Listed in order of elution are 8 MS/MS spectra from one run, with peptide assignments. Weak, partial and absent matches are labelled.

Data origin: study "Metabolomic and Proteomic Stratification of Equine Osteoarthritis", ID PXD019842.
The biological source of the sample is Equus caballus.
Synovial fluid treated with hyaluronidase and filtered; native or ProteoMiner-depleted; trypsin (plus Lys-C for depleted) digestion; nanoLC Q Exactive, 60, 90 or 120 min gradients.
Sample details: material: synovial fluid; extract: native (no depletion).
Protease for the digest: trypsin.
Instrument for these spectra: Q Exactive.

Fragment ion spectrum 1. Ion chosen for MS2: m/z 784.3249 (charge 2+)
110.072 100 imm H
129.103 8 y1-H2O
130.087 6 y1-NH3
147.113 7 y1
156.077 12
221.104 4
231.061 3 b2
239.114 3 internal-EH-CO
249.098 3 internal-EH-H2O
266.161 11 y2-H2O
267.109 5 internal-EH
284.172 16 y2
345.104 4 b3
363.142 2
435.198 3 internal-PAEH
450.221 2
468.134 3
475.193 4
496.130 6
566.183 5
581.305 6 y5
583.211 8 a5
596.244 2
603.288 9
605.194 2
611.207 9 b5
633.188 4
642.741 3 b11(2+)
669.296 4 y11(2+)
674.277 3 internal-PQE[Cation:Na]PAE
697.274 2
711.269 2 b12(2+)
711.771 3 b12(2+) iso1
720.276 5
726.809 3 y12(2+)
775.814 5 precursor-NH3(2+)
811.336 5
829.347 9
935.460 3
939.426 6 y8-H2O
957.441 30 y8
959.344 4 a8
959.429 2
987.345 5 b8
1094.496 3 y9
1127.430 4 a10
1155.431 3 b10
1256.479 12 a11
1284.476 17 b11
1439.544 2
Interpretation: DDNEHPQEPAEHK plus a sodium ion in place of a proton (+21.982 Da), site not determined
Match confidence: 90%
Precursor neutral mass: 1566.635 Da

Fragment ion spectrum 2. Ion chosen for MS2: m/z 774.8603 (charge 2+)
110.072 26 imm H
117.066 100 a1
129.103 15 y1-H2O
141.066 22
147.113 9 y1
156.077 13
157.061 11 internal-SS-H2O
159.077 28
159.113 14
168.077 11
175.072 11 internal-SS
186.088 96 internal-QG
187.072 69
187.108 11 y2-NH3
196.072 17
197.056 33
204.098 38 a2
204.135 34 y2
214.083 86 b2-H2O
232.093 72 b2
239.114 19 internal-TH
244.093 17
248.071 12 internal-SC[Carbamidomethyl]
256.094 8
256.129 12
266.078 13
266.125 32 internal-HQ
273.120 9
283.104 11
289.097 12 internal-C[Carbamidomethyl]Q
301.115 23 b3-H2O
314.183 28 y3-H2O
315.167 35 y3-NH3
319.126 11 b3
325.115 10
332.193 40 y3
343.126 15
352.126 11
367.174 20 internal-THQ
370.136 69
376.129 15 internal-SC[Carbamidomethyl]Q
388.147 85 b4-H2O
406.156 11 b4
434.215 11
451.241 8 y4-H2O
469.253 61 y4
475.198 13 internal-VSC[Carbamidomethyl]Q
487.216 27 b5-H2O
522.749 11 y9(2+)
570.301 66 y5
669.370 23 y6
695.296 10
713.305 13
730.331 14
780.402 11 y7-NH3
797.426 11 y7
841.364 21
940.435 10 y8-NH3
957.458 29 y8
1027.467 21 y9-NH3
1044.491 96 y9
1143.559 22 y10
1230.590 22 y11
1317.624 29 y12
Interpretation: [Carbamidomethyl]-SSSSVSC[Carbamidomethyl]QVTHQGK
Match confidence: 75%
Runners-up: something else 25%
Precursor neutral mass: 1547.706 Da

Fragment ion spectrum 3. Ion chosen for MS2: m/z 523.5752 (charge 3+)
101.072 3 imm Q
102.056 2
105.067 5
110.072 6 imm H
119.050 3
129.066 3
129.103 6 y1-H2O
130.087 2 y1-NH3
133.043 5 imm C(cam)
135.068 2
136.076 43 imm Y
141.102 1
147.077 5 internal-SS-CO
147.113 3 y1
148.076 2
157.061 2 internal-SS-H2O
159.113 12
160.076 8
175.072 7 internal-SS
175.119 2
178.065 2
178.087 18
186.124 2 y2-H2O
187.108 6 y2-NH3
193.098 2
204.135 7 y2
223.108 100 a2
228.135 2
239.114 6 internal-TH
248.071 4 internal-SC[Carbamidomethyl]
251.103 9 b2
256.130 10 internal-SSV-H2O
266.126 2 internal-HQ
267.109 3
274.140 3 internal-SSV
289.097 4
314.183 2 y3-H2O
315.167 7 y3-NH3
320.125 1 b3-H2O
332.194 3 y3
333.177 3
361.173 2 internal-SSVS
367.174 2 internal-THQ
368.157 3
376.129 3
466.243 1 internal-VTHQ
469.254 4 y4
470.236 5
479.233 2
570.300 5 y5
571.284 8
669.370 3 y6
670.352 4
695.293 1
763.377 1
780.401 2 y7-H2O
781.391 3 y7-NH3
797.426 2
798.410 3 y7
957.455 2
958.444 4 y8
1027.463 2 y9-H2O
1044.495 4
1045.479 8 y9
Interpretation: SYSSVSC[Carbamidomethyl]Q[Deamidated]VTHQGK
Match confidence: 35%
Runners-up: SYSSVSC[Carbamidomethyl]QVTHQ[Deamidated]GK 30%; SYSSVSC[Carbamidomethyl]QVTHQGK isolated at M+1 15%; something else 20%
Precursor neutral mass: 1567.704 Da

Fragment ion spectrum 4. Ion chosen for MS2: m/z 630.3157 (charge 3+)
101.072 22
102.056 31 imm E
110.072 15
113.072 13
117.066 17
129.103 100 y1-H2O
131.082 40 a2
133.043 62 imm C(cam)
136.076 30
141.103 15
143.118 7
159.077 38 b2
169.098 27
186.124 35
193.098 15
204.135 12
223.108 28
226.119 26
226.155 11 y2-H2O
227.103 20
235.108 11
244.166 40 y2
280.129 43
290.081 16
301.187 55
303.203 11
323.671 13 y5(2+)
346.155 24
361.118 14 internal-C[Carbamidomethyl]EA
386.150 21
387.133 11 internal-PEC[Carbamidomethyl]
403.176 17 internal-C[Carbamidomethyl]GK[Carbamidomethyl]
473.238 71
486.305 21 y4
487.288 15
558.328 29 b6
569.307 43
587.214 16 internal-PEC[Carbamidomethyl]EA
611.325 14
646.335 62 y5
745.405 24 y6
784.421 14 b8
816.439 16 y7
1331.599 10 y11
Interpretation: ASGTKLPEC[Carbamidomethyl]EAVC[Carbamidomethyl]GK[Carbamidomethyl]PK
Match confidence: 70%
Runners-up: something else 30%
Precursor neutral mass: 1887.925 Da

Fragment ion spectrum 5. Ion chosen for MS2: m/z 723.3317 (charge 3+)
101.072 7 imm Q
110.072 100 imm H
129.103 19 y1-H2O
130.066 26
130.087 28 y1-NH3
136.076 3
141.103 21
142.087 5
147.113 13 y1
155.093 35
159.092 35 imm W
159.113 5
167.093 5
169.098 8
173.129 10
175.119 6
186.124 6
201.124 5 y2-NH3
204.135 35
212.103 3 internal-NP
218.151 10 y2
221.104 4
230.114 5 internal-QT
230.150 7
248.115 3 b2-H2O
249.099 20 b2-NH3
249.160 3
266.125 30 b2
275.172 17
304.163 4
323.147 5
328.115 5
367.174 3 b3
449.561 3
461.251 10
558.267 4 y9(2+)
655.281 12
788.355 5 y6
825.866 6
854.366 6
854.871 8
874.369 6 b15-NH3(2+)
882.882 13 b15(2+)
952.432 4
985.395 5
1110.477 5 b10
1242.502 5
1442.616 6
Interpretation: HQTVEQNTDGRNPD[Carbamidomethyl]DWAK
Match confidence: 15%
Runners-up: HQTVEQNTDGRNPDD[Carbamidomethyl]WAK 15%; something else 70%
Precursor neutral mass: 2166.973 Da

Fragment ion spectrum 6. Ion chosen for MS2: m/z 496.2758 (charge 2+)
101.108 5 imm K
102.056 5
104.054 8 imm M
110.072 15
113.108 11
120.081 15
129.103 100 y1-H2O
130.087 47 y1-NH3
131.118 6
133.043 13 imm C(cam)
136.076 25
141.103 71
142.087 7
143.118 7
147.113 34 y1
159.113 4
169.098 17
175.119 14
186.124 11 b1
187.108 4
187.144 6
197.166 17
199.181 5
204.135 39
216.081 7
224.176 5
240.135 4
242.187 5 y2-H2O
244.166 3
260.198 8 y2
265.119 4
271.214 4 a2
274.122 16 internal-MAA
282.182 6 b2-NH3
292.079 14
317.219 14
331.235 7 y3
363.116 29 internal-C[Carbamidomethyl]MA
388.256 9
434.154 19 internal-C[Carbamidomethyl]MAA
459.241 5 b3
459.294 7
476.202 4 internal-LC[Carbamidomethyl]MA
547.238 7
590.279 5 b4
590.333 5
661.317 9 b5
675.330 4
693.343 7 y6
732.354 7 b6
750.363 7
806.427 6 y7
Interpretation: [Carbamidomethyl]-KLC[Carbamidomethyl]MAALK
Match confidence: 60%
Runners-up: K[Carbamidomethyl]LC[Carbamidomethyl]MAALK 15%; something else 25%
Precursor neutral mass: 990.537 Da

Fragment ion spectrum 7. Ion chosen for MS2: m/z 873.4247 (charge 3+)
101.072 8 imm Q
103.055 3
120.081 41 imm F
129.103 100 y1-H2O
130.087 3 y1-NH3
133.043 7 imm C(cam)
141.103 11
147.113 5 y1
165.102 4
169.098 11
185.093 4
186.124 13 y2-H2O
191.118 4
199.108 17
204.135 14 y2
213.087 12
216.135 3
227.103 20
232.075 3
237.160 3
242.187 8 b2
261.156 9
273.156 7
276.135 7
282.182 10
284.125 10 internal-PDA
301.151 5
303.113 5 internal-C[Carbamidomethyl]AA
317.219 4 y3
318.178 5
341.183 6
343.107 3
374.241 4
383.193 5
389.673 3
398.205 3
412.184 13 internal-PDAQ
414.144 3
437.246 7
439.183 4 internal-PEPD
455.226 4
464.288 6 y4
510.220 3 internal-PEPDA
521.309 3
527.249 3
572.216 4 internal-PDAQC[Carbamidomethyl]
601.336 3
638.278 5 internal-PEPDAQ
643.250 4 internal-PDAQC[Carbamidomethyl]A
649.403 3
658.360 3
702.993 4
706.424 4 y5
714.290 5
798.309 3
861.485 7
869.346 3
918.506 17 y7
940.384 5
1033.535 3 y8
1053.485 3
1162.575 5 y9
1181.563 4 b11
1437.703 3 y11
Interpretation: LKPEPDAQC[Carbamidomethyl]AAFQEDPDK[Glutaryl]FLGK
Match confidence: 40%
Runners-up: something else 60%
Precursor neutral mass: 2617.252 Da

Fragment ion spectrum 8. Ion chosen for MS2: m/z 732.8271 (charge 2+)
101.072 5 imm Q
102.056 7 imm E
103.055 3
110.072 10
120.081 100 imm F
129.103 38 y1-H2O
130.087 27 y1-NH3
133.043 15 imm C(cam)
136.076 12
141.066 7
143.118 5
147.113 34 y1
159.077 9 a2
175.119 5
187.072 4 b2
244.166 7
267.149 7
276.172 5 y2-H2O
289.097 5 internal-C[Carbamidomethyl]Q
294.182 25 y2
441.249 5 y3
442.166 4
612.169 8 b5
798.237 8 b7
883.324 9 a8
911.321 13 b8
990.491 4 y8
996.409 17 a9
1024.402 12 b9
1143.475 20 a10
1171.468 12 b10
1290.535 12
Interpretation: GEC[Carbamidomethyl]QDEGILFFK, carrying a sodium ion in place of a proton (+21.982 Da) at an undetermined site
Match confidence: 90%
Precursor neutral mass: 1463.640 Da